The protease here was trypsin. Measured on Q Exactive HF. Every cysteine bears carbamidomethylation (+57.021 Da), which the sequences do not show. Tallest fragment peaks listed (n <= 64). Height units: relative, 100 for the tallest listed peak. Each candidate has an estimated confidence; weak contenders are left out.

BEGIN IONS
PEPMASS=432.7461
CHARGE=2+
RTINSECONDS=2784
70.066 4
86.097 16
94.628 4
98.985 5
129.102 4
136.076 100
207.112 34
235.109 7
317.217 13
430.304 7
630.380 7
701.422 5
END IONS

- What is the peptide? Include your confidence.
  YAEALGLK [99%]

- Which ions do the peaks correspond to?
  m/z 86.097: Imm-L/I
m/z 129.102: y1-H2O
m/z 136.076: Imm-Y
m/z 207.112: a2
m/z 235.109: b2
m/z 317.217: y3
m/z 430.304: y4
m/z 630.380: y6
m/z 701.422: y7

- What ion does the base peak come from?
  The m/z 136.076 peak is Imm-Y, meaning the immonium ion of tyrosine.